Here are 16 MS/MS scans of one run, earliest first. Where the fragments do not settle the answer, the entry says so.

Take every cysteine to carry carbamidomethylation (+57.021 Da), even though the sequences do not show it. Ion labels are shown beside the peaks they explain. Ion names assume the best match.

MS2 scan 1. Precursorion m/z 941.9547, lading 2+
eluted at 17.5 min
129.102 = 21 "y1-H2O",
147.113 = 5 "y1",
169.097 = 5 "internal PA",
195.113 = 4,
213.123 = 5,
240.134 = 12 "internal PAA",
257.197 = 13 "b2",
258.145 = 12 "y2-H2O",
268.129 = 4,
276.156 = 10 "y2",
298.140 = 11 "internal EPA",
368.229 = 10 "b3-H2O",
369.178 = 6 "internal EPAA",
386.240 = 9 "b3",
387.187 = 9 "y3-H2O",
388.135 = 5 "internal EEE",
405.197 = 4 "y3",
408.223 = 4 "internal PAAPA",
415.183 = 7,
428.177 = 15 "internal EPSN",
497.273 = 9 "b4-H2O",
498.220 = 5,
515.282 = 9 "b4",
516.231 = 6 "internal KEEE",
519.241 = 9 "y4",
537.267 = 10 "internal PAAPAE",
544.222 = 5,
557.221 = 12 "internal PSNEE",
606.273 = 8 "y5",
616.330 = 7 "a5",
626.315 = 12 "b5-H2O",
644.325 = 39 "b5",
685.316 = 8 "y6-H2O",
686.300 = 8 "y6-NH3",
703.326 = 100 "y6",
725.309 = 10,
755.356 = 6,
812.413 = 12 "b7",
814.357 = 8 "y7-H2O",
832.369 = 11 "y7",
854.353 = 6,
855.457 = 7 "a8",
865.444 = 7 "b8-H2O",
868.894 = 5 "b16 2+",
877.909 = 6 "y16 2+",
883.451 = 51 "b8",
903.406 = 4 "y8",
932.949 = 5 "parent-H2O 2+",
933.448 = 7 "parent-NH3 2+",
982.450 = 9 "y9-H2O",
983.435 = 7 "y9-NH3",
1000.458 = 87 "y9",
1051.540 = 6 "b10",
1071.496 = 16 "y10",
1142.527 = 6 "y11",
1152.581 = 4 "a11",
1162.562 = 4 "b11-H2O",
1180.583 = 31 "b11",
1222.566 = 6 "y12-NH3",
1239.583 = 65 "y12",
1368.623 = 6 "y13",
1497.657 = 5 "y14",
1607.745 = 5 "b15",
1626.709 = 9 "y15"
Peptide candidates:
  KKEEEPAAPAEPSNEEK (prob. 0.99)
Chemical formula: C79H127N21O32; Error: -0.4 ppm; Share of listed intensity explained: 94%; Species: Prevotella intermedia

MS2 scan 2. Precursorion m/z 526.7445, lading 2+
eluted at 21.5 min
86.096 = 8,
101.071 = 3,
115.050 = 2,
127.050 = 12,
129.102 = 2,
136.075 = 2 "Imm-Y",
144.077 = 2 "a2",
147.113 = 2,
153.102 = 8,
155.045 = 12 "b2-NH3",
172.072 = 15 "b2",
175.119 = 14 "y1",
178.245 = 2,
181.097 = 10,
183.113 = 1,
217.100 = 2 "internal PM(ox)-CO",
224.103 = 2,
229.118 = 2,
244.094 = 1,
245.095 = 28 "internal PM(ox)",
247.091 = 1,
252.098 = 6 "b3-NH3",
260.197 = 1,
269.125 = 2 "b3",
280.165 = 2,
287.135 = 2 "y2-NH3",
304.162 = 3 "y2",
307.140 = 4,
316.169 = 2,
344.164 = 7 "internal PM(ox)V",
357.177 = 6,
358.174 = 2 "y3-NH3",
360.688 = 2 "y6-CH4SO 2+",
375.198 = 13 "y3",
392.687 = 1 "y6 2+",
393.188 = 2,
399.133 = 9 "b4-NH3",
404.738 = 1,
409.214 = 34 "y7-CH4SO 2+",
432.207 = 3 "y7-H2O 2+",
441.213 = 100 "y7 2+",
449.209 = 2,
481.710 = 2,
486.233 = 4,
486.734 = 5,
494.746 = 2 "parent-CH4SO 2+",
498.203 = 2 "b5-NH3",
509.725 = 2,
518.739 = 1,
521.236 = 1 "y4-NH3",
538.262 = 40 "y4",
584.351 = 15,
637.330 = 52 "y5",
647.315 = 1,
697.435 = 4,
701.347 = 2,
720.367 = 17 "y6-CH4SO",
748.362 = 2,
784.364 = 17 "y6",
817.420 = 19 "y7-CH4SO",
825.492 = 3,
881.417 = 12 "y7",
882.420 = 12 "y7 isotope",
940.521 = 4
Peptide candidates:
  GNPM(ox)VYAER (prob. 0.99)
Chemical formula: C44H69N13O15S; Error: -1.2 ppm; Share of listed intensity explained: 78%

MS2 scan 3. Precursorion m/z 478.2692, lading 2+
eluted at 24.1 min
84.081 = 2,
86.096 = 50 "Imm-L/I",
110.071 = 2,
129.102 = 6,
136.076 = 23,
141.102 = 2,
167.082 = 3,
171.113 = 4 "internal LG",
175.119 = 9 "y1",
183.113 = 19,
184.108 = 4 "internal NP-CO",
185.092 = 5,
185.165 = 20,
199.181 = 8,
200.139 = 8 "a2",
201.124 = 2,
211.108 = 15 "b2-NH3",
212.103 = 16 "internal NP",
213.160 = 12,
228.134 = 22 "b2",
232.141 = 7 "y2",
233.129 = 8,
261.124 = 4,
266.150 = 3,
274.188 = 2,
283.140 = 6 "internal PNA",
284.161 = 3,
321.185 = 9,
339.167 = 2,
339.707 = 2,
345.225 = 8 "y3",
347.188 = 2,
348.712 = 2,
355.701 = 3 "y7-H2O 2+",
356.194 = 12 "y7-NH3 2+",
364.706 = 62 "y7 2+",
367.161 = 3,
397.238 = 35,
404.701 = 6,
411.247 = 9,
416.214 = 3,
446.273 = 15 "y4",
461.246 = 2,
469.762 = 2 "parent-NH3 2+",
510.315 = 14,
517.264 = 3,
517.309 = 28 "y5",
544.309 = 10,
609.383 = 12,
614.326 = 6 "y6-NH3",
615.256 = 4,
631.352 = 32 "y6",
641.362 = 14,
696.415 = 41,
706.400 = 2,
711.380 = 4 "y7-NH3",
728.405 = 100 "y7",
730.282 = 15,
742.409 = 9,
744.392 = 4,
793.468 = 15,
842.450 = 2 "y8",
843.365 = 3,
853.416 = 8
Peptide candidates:
  LNPNATLGR (prob. 0.99)
Chemical formula: C40H70N14O13; Error: -0.9 ppm; Share of listed intensity explained: 54%
Probably co-isolated: YPSVVHVR (2+, m/z 478.77): 261.124 -> b2; 274.188 -> y2; 411.247 -> y3; 510.315 -> y4; 609.383 -> y5; 696.415 -> y6; 793.468 -> y7

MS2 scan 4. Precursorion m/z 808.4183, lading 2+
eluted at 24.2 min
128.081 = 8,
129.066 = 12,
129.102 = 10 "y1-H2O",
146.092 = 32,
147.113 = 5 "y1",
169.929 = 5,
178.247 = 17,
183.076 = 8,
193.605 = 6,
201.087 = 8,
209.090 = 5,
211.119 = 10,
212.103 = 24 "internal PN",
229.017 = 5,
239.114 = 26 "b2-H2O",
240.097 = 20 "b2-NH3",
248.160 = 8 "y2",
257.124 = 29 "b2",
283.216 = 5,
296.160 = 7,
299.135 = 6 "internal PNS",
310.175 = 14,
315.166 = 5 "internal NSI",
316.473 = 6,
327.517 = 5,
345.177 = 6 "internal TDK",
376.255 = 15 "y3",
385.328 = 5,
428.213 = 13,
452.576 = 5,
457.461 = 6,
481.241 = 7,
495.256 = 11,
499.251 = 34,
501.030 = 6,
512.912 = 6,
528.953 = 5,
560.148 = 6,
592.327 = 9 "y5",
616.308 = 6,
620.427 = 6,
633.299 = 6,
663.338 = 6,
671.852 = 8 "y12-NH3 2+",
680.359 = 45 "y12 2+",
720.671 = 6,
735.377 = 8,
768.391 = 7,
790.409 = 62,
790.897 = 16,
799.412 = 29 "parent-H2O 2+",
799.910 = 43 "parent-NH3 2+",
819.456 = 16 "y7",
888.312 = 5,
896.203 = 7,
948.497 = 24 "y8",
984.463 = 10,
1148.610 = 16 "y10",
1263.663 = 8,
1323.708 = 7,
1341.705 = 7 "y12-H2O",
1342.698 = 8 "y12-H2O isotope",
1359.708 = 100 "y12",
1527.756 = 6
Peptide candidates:
  QQPNSIENITDKTK (prob. 0.99)
Chemical formula: C67H114N20O26; Error: +0.5 ppm; Share of listed intensity explained: 52%

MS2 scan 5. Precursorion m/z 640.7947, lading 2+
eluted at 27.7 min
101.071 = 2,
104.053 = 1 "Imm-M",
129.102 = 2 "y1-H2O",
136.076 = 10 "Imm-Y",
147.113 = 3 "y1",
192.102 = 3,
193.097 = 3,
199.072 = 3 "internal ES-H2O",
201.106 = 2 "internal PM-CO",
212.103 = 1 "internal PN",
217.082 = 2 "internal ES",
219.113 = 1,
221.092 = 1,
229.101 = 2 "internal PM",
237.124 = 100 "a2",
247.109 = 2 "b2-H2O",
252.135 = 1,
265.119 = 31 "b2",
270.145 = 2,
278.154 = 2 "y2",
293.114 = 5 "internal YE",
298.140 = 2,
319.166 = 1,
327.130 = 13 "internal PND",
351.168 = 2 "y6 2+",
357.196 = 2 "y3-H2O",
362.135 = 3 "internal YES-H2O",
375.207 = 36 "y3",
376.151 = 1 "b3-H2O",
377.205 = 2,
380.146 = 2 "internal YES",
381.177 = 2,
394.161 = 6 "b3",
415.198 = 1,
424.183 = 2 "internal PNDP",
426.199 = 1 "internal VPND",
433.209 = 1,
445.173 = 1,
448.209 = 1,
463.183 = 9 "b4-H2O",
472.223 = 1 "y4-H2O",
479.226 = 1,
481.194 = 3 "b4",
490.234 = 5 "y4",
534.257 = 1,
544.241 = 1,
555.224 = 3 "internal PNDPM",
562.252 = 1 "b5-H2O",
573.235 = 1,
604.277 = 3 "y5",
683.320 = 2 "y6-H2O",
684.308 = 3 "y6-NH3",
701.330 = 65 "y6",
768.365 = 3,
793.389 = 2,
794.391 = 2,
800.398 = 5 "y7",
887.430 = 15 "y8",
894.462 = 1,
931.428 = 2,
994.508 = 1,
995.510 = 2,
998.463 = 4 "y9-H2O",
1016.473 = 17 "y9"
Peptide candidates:
  TYESVPNDPMK (prob. 0.99)
Chemical formula: C55H85N13O20S; Error: -0.5 ppm; Share of listed intensity explained: 89%

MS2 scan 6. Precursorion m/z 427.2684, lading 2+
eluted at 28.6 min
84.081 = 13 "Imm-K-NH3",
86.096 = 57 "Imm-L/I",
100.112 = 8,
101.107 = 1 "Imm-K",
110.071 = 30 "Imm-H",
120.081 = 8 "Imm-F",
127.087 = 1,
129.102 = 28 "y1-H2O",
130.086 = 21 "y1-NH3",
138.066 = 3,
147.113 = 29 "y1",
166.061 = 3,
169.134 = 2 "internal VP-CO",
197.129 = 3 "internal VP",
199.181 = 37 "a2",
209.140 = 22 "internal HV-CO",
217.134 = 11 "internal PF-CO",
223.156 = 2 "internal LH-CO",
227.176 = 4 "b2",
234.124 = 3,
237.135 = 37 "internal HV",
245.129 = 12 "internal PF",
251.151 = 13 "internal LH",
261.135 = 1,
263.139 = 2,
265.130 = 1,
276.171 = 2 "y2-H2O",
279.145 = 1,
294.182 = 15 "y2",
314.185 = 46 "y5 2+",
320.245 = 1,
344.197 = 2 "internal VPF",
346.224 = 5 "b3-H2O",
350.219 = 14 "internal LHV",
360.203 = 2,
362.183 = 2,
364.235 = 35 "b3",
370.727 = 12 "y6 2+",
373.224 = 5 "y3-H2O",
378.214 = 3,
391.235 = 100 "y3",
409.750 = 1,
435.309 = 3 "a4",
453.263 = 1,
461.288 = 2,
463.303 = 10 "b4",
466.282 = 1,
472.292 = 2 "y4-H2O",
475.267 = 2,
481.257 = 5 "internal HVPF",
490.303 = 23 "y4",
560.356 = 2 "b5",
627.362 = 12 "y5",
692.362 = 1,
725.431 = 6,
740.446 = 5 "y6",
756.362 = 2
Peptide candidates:
  LLHVPFK (prob. 0.99)
Chemical formula: C43H68N10O8; Error: +0.1 ppm; Share of listed intensity explained: 93%

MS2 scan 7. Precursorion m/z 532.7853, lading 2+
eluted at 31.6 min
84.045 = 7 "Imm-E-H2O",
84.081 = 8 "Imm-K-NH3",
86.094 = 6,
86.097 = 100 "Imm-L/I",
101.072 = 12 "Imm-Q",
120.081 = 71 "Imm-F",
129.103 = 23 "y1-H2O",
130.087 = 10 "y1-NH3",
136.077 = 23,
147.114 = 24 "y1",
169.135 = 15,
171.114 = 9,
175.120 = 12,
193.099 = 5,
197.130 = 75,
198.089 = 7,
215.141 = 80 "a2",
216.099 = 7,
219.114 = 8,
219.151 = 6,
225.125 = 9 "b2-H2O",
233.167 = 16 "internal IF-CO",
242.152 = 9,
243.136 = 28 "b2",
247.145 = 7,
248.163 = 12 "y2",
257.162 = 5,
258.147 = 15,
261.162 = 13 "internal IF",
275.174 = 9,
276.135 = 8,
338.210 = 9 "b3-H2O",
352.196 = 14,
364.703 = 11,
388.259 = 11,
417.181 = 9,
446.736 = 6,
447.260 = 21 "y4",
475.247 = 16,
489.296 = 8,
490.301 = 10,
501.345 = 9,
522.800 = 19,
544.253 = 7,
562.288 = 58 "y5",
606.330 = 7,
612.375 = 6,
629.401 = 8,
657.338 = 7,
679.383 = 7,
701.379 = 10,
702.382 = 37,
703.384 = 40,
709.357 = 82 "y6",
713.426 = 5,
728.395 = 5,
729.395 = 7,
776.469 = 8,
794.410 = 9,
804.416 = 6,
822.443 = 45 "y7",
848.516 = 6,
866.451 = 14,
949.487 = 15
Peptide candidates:
  EIIFDAQTK (prob. 0.99)
Chemical formula: C48H77N11O16; Error: +1.0 ppm; Share of listed intensity explained: 54%

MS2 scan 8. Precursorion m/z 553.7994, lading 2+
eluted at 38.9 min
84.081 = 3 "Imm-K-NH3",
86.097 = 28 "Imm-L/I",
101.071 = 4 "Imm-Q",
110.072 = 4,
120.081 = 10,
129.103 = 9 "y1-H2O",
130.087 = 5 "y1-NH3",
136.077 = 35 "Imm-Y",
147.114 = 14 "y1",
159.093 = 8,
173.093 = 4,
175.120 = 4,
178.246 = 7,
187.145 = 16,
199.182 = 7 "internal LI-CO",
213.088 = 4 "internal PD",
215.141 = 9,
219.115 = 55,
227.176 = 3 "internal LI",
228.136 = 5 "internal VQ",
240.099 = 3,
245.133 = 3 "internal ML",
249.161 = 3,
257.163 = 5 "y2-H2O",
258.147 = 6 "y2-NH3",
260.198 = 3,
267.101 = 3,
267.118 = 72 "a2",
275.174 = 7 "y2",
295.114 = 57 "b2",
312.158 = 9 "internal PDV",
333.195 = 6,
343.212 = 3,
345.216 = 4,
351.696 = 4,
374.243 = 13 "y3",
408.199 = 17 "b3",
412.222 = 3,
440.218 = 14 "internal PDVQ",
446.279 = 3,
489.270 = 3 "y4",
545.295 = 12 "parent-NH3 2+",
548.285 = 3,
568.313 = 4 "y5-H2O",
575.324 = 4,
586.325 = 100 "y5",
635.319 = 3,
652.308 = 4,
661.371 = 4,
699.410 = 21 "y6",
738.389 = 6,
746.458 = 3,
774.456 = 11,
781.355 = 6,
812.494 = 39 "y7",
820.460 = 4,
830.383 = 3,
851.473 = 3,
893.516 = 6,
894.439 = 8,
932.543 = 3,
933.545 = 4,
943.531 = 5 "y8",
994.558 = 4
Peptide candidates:
  YMLIPDVQK (prob. 0.99)
Chemical formula: C51H83N11O14S; Error: +0.1 ppm; Share of listed intensity explained: 68%
Probably co-isolated: RLYDLIWK (2+, m/z 553.82): 333.195 -> y2; 446.279 -> y3; 548.285 -> b4; 661.371 -> b5; 774.456 -> b6

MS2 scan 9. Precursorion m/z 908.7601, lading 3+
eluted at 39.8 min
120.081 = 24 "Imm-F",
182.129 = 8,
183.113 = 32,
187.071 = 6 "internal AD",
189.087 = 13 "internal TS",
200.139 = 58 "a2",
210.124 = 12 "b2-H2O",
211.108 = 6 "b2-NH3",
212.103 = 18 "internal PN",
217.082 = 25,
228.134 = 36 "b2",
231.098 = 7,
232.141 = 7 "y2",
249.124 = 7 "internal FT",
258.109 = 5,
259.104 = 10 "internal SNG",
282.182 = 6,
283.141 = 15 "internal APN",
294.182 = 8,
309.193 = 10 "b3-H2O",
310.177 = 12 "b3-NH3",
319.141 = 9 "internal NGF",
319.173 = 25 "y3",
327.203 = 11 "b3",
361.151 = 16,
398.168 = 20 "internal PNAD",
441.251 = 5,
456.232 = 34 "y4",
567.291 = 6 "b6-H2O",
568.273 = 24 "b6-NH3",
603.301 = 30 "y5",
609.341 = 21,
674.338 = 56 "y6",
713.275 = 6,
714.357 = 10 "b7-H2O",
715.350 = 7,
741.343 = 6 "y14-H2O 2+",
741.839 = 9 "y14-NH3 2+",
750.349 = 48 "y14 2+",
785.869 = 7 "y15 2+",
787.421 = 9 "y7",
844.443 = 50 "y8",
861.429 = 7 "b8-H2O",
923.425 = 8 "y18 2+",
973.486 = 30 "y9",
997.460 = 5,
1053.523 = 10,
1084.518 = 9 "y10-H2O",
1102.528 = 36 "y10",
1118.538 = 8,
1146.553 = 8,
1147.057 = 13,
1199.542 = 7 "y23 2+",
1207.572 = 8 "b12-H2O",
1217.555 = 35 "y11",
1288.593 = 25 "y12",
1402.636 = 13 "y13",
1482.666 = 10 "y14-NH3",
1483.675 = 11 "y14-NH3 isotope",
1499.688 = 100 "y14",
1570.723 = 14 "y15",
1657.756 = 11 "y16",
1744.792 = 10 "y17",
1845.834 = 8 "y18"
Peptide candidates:
  QVVSNGFFTSSAPNADEEGIAFHSGR (prob. 0.99)
Chemical formula: C118H174N34O41; Error: +0.3 ppm; Share of listed intensity explained: 83%

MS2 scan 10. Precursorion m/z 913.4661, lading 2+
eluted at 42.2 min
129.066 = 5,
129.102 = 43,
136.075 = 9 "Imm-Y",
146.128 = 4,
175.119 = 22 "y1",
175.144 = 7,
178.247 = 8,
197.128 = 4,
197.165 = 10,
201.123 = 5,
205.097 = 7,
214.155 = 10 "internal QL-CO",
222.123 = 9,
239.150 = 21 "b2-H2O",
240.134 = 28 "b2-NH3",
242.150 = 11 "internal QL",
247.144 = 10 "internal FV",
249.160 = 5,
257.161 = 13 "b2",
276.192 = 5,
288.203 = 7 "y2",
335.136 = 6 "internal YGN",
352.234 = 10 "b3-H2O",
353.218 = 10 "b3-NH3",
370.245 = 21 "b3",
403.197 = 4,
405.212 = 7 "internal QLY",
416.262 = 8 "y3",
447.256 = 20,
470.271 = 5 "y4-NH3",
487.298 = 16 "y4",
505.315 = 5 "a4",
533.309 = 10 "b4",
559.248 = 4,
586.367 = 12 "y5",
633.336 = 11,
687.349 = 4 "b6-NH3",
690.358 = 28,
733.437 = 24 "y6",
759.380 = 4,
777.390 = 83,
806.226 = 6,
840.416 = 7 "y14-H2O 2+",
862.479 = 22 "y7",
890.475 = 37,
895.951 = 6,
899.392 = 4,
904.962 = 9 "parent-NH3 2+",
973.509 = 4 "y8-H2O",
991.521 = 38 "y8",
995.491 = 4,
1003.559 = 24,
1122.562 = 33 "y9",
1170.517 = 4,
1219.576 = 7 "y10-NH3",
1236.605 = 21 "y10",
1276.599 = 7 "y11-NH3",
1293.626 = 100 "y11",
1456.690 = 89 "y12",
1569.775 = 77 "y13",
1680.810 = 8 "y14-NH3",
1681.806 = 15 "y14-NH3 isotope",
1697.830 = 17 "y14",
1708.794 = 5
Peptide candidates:
  KQLYGNMEEFVAQLR (prob. 0.99)
Chemical formula: C81H128N22O24S; Error: -0.9 ppm; Share of listed intensity explained: 67%

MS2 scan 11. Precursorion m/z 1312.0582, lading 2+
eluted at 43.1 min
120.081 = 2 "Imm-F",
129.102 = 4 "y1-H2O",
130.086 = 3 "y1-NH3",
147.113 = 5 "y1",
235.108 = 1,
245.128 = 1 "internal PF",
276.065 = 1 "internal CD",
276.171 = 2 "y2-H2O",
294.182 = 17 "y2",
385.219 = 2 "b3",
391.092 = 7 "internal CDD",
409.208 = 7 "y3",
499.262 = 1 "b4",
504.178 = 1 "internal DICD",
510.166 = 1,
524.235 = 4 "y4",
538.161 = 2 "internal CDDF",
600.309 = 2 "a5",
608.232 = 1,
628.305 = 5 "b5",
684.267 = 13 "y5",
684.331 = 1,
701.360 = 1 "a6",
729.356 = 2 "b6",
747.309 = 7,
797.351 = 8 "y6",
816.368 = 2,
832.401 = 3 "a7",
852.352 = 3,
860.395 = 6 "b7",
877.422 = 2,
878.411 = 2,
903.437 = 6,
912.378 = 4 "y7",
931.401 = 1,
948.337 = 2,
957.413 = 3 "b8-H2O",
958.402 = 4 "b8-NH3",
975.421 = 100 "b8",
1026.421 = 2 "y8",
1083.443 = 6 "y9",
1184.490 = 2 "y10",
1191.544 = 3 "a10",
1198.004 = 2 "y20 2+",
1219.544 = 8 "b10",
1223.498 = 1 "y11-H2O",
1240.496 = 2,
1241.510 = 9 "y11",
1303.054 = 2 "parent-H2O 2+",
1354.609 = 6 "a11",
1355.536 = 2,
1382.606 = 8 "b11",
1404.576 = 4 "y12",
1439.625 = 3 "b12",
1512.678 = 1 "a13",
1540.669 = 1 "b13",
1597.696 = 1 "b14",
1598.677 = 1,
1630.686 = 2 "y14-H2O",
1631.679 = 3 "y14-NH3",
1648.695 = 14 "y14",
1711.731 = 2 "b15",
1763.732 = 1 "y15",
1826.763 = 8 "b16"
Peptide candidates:
  IDRNETMDPFYGTGNDICDDFK (prob. 0.99)
Chemical formula: C111H163N29O41S2; Error: +0.6 ppm; Share of listed intensity explained: 90%

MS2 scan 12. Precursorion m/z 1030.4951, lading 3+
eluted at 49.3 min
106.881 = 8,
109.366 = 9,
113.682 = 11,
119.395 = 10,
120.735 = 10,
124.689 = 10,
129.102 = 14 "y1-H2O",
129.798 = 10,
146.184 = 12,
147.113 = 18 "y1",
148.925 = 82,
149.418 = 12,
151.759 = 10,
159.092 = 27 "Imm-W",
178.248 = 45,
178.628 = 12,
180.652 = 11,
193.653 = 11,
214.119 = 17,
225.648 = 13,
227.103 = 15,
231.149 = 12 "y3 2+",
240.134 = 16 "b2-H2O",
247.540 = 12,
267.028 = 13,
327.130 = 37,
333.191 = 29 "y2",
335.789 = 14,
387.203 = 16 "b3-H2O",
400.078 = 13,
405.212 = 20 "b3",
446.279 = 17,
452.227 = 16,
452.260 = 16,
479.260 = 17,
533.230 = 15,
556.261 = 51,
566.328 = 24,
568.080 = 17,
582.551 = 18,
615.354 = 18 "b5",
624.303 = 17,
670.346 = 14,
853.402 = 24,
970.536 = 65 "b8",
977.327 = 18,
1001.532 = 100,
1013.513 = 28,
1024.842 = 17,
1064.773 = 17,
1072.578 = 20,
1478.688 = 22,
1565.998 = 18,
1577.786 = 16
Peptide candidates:
  KEFPINQIPDDWEGM(ox)DAAPESLEKWK (prob. 0.60)

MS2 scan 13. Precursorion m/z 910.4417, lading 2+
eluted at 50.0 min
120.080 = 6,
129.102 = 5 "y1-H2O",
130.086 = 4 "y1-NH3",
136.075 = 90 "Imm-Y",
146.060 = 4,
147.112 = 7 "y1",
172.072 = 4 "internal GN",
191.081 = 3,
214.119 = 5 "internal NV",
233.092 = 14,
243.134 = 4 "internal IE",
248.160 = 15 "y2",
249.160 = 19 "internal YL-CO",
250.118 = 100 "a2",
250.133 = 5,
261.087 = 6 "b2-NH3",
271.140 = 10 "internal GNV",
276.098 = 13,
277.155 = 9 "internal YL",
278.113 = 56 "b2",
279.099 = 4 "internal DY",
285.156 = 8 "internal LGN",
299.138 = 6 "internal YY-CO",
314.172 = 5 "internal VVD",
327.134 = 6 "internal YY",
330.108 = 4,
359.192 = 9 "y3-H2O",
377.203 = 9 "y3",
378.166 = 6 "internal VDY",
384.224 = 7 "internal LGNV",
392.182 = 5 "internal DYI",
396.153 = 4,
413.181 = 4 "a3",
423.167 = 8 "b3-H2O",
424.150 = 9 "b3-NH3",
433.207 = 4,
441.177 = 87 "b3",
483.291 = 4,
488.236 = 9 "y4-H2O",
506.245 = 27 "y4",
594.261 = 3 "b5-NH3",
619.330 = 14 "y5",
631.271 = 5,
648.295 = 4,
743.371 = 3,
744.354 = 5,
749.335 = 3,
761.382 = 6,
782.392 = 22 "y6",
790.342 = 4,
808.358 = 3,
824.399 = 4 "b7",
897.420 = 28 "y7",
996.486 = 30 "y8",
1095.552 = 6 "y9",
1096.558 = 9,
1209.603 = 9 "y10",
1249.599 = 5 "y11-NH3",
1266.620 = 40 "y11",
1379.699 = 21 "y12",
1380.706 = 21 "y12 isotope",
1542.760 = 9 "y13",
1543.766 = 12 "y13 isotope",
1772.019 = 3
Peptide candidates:
  NYYLGNVVDYIEETK (prob. 0.99)
Chemical formula: C83H122N18O28; Error: +0.7 ppm; Share of listed intensity explained: 88%

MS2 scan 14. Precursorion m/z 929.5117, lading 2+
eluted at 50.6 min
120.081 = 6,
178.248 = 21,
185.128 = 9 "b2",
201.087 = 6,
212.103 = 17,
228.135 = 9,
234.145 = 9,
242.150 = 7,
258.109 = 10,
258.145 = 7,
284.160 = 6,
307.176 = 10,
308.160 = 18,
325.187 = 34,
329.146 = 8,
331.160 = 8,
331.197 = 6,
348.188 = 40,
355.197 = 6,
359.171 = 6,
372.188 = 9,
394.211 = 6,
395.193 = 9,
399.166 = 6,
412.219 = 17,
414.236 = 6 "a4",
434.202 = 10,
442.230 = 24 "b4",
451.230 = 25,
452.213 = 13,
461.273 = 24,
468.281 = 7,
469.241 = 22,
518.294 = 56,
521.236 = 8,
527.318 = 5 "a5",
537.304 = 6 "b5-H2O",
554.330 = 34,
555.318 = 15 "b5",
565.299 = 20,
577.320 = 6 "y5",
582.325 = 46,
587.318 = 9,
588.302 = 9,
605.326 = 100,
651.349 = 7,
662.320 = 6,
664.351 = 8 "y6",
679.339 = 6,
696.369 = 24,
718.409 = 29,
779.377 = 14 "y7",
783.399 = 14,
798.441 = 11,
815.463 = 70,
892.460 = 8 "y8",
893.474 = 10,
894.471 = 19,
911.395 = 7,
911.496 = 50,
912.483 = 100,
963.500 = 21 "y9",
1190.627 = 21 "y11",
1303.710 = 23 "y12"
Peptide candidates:
  IAEQIINIAIDSTETVK (prob. 0.90)
Chemical formula: C81H140N20O29; Error: -0.4 ppm; Share of listed intensity explained: 14%

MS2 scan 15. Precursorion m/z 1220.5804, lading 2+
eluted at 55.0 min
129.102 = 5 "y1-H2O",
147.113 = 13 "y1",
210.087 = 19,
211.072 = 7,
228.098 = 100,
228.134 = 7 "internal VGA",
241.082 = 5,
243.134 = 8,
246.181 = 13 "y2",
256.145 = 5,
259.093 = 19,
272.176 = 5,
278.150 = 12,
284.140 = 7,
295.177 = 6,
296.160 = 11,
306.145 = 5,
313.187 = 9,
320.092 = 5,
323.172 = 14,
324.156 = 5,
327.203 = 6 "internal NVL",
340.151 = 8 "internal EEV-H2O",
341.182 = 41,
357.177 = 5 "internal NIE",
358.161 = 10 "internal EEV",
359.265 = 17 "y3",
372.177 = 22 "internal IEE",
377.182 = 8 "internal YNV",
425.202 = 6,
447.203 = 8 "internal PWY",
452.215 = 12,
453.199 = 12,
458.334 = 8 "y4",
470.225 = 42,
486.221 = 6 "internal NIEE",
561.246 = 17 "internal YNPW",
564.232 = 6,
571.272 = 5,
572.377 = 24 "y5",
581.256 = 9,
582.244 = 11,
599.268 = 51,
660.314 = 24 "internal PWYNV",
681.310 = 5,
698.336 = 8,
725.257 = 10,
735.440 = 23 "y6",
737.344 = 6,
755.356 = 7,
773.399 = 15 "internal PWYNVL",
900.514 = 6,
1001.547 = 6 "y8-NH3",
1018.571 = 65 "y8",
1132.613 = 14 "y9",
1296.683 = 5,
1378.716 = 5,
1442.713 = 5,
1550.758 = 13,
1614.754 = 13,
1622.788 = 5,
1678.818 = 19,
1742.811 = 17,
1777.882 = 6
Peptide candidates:
  ANIEEVGADDMYNPWYNVLVK (prob. 0.90)
Chemical formula: C110H162N26O35S; Error: +1.9 ppm; Share of listed intensity explained: 36%; Species: Prevotella intermedia

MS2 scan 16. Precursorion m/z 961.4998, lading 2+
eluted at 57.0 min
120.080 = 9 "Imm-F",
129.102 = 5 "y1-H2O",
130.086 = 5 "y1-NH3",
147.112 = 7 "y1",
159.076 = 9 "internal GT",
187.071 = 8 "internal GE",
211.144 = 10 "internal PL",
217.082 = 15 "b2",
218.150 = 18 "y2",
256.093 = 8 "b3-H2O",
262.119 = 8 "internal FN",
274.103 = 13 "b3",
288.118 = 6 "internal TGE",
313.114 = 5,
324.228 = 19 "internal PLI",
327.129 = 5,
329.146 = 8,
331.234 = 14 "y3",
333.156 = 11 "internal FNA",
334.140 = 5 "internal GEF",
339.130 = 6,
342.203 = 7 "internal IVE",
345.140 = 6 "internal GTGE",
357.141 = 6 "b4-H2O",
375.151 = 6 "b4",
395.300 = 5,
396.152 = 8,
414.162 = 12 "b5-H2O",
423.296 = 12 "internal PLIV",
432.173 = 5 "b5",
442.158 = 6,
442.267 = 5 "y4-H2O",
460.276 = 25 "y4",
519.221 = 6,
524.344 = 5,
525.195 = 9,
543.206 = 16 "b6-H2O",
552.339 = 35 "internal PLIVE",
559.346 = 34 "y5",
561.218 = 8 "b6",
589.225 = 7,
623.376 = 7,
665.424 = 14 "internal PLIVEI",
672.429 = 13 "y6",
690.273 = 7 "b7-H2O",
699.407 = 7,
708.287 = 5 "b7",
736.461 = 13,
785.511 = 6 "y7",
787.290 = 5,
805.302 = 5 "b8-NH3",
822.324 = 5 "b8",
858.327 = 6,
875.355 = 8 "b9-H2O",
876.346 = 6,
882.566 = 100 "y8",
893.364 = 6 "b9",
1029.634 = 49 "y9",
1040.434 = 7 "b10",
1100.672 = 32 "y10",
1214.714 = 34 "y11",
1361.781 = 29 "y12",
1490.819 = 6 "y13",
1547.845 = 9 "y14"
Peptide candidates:
  TDGTGEFNAFPLIVEIAK (prob. 0.99)
Chemical formula: C88H136N20O28; Error: +0.9 ppm; Share of listed intensity explained: 86%

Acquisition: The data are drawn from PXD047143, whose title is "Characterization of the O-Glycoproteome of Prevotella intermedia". Derived from Prevotella intermedia ATCC 25611 = DSM 20706. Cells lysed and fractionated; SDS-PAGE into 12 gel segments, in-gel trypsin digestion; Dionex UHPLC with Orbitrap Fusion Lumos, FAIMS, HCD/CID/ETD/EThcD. The sample: strain: ATCC 25611. Protein cleavage by trypsin. Instrument used: Orbitrap Fusion Lumos.